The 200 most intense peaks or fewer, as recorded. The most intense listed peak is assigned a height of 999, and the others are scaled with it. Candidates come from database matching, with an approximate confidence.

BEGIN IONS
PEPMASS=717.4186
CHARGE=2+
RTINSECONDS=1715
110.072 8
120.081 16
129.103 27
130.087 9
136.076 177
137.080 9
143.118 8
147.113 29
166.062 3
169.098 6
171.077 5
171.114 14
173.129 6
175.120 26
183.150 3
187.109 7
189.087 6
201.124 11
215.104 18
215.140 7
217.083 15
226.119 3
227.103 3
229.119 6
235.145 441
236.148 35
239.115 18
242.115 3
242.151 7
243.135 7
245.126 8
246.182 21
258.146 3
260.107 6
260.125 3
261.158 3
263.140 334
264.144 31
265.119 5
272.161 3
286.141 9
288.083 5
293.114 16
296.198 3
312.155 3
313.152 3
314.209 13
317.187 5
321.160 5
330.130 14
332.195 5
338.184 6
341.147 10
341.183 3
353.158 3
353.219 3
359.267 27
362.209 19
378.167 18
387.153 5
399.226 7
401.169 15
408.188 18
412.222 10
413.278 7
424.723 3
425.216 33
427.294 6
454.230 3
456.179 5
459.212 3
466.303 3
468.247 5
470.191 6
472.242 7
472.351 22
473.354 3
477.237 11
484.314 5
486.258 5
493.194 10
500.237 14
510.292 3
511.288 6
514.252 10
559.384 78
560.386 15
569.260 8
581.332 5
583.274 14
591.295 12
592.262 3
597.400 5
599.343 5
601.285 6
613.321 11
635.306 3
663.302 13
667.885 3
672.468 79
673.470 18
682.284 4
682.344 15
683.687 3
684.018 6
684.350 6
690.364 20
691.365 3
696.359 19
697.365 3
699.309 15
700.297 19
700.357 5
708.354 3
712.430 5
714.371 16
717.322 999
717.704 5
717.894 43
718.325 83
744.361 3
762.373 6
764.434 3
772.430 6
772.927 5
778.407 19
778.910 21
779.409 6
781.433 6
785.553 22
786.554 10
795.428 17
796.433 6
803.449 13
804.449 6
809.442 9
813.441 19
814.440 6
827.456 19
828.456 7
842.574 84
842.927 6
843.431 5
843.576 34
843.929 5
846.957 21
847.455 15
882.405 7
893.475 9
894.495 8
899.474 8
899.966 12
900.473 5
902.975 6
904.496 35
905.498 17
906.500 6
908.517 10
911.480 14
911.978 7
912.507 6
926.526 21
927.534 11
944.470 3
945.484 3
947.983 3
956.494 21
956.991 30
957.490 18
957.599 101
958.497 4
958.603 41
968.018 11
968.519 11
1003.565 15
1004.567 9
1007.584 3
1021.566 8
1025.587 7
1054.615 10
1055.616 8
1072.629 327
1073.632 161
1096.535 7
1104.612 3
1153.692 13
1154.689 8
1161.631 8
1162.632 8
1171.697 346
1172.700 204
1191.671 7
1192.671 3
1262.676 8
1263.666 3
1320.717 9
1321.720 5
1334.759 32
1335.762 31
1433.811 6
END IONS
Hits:
#1 VYVDDGLISLLVK, 99%
Elemental formula: C67H112N14O20
Theoretical neutral mass: 1432.8177 Da
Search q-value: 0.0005
From protein: Pyruvate kinase (PKM, A0A0B8S031)
Location: 174-186
Observed mass: 1432.823 Da
Assigned peaks:
a2: 235.145
y11: 1171.697
b2: 263.140
y10: 1072.629
y11 isotope: 1172.700
Y immonium: 136.076
y10 isotope: 1073.632
y9: 957.599
y8: 842.574
y6: 672.468
y5: 559.384
y9 isotope: 958.603
a2 isotope: 236.148
y8 isotope: 843.576
y12: 1334.759
b2 isotope: 264.144
y12 isotope: 1335.762
y1: 147.113
y1-18: 129.103
y3: 359.267
y4: 472.351
y7: 785.553
y2: 246.182
b3: 362.209
int YVD: 378.167
y6 isotope: 673.470
int VD: 215.104
int DDGL: 401.169
y5 isotope: 560.386
int VDD: 330.130
int GL: 171.114
int LIS: 314.209
y11-18: 1153.692
int IS: 201.124
b4: 477.237
y7 isotope: 786.554
y10-18: 1054.615
int YVDD: 493.194
y1-17: 130.087
int DGL: 286.141
Y immonium isotope: 137.080
b2-18: 245.126
y11-18 isotope: 1154.689
y10-18 isotope: 1055.616
int GL-28: 143.118
y8-17^2+: 413.278
int DGLI: 399.226
int VD-28: 187.109
int LISL: 427.294
b7: 762.373
int IS-28: 173.129
int DDG: 288.083
int VDDG: 387.153
y12^2+: 667.885
b5: 592.262
b7-18: 744.361
b9-18: 944.470
y4 isotope: 473.354
int LIS-18: 296.198

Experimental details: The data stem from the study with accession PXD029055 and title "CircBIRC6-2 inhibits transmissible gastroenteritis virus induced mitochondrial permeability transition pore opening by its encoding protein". This one is from Sus scrofa domesticus. Conditions of this sample: strain: IPEC-J2; material: cells; genotype: overexpression of Flag-BIRC6-236aa; treatment: TGEV infection; dose: 1 MOI; time: 12 h after infection; extract: anti-Flag immunoprecipitate. Enzyme used for proteolysis: trypsin. Acquisition: HCD on Orbitrap Fusion Lumos.